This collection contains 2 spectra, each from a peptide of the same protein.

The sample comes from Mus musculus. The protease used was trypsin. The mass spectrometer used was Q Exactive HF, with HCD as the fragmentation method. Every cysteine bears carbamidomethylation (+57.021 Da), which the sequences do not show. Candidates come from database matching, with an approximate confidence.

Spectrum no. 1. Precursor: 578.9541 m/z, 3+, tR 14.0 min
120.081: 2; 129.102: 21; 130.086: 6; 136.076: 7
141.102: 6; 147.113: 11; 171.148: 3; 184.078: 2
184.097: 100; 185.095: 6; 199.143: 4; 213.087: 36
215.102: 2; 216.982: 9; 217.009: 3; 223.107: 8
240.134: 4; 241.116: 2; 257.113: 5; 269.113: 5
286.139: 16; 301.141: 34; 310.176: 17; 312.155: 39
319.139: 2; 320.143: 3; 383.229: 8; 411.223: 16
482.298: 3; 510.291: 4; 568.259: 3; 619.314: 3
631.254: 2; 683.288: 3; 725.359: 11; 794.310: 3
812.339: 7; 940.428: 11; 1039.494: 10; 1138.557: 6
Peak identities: 129.10 -> y1-H2O | 130.09 -> y1-NH3 | 136.08 -> Imm-Y | 147.11 -> y1 | 269.11 -> b2-NH3 | 286.14 -> b2 | 310.18 -> y2 | 312.16 -> internal PDV | 411.22 -> internal PDVV | 510.29 -> internal PDVVV | 568.26 -> y4 | 619.31 -> y10²⁺ | 683.29 -> y5 | 725.36 -> y12²⁺ | 794.31 -> y6-H2O | 812.34 -> y6 | 940.43 -> y7 | 1039.49 -> y8 | 1138.56 -> y9
Proposed sequence: GK(succ)PDVVVKEDEEYK (prob. 0.99)

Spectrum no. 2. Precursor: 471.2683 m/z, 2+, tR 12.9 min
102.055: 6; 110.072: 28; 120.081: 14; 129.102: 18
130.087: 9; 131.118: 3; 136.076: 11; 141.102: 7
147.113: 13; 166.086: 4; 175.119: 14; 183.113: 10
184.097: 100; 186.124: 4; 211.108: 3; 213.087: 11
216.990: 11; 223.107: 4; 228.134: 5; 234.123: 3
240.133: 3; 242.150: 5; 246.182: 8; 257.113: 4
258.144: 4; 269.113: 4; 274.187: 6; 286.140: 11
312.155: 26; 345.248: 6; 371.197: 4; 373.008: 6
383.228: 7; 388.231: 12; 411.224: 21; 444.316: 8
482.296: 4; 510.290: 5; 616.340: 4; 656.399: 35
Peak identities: 129.10 -> y1-H2O | 130.09 -> y1-NH3 | 147.11 -> y1 | 246.18 -> y2 | 258.14 -> a2 | 269.11 -> b2-NH3 | 286.14 -> b2 | 312.16 -> internal PDV | 345.25 -> y3 | 411.22 -> internal PDVV | 444.32 -> y4 | 510.29 -> internal PDVVV | 656.40 -> y6
Proposed sequence: GK(succ)PDVVVK (prob. 0.99)

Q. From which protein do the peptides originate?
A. Acetyl-CoA acetyltransferase, mitochondrial (Acat1, Q8QZT1).

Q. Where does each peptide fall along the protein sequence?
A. GKPDVVVK (241-248), GKPDVVVKEDEEYK (241-254).

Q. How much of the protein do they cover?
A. Coverage = 14/424 residues = 3%.